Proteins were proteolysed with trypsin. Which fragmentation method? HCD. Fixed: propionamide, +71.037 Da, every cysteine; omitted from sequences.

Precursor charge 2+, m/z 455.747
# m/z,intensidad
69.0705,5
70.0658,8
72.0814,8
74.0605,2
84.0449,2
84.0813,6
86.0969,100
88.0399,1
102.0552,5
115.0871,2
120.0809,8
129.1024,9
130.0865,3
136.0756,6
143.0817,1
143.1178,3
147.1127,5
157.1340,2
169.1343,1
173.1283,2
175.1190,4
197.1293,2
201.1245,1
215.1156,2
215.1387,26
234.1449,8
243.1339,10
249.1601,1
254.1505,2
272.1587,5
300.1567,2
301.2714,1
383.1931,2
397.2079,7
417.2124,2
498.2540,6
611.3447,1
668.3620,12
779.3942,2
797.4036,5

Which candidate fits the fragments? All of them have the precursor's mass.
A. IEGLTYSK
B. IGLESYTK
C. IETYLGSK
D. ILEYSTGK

The answer is A. In terms of matched b and y ions, the counts are 9 for A, 3 for B, 5 for C and 2 for D.

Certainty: high, 99%
Peak identities:
147.11: y1 +K
234.14: y2 +S
397.21: y3 +Y
498.25: y4 +T
611.34: y5 +L
668.36: y6 +G
797.40: y7 +E
243.13: b2 +IE
300.16: b3 +G
129.10: y1-H2O
130.09: y1-NH3
779.39: y7-H2O
215.14: a2
272.16: a3
74.06: imm. T
84.04: imm. E-H2O
84.08: imm. K-NH3
86.10: imm. L/I
102.06: imm. E
136.08: imm. Y